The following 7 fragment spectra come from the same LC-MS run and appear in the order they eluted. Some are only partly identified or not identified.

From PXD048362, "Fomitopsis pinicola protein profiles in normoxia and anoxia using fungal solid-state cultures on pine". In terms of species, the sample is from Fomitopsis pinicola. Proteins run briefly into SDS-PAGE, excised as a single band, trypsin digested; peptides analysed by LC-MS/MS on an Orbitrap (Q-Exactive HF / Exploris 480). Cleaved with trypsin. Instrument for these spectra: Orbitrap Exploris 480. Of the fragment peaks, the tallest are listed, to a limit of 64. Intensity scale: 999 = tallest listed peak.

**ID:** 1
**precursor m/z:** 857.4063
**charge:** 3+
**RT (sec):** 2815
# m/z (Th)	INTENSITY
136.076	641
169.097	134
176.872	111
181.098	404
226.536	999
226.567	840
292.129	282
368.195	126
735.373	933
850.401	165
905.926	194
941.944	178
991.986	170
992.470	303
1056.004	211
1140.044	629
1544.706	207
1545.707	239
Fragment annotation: 735.373 y7; 368.195 y7++; 850.401 y8; 905.926 y17++; 991.986 y19++; 1056.004 y20++; 1140.044 y22++; 292.129 b2; 169.097 int(PA); 136.076 Imm-Y
Best match: YQPAQTAGGNRGQEYVDPFTGASR (confidence 90%)

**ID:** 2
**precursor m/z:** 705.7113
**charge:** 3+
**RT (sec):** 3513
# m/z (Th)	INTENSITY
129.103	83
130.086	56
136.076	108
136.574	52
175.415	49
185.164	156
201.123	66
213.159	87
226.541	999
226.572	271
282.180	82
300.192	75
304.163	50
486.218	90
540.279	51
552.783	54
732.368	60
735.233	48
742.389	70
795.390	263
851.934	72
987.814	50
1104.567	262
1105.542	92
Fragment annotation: 742.389 y6; 1104.567 y9; 552.783 y9++; 795.390 y14++; 851.934 y15++; 213.159 b2; 300.192 b3; 282.180 b3-H2O; 185.164 a2; 486.218 int(PSSVD)
Best match: LVSLIPSSVDPQHNEVQPR (confidence 90%)

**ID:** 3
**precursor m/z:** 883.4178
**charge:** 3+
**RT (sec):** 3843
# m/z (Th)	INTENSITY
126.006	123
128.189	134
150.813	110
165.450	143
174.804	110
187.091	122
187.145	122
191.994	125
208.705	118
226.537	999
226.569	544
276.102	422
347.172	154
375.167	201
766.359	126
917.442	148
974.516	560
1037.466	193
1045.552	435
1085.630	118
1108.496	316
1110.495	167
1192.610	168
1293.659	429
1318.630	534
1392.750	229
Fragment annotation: 1037.466 y9; 1108.496 y10; 1318.630 y12; 917.442 b8
Best match: FHYLNQGGPQSTPIAGVDDAEEFR (confidence 60%)
Looks chimeric with: AGM(+15.99)VVTFAPSNVTTEVK, 2+, precursor 883.95. Ions: 276.102 b3; 375.167 b4; 974.516 y9; 1045.552 y10

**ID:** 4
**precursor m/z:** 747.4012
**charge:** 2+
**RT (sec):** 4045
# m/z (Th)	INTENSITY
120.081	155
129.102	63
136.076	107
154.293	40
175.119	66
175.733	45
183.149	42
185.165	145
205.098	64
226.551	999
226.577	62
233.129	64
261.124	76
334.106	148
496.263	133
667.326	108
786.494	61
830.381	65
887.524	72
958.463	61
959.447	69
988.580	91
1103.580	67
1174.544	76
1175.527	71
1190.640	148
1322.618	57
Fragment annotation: 175.119 y1; 988.580 y9; 1190.640 y11; 205.098 b2; 120.081 Imm-F
Best match: FGVSDTTQSLLVAR (confidence 90%)

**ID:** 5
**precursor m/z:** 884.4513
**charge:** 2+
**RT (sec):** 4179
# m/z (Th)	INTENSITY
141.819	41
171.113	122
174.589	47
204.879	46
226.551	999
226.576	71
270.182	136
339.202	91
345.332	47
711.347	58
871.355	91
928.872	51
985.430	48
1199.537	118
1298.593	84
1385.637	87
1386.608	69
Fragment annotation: 871.355 y7; 1199.537 y10; 1298.593 y11; 1385.637 y12; 171.113 b2; 270.182 b3
Best match: GIVLSVSQIC(+57.02)SYDQAK (confidence 90%)

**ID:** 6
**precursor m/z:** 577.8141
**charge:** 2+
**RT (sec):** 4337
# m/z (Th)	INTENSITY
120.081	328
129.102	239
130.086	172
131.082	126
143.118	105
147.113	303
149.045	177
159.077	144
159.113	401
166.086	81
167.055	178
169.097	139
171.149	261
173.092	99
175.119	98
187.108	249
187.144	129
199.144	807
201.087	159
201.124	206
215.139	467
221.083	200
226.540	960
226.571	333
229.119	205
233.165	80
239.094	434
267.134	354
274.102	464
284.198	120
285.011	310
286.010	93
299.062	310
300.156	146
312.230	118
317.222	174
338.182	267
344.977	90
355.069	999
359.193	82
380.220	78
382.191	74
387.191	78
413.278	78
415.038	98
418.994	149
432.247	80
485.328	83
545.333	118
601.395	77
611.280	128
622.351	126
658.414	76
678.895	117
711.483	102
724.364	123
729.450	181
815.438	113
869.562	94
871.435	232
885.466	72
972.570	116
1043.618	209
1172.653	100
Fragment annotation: 175.119 y1; 338.182 y2; 611.280 y5; 724.364 y6; 871.435 y7; 284.198 b3; 143.118 a2; 120.081 Imm-F
Best match: GLIFISADYR (confidence 90%)
Looks chimeric with: VSADIAEADKAILDGLK, 3+, precursor 576.98. Ions: 147.113 y1; 187.108 b2; 317.222 y3; 432.247 y4; 545.333 y5; 658.414 y6; 729.450 y7; 972.570 y9; 1043.618 y10; 1172.653 y11

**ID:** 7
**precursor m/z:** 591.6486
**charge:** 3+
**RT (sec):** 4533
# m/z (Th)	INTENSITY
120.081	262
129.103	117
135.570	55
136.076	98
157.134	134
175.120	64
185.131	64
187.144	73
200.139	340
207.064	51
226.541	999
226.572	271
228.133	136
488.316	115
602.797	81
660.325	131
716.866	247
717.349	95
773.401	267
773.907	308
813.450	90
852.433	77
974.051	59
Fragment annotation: 175.120 y1; 488.316 y4; 602.797 y10++; 660.325 y11++; 716.866 y12++; 773.401 y13++; 228.133 b2; 200.139 a2; 773.907 y13++ 13C
Best match: NIILDC(+57.02)LRDGDISIR (confidence 90%)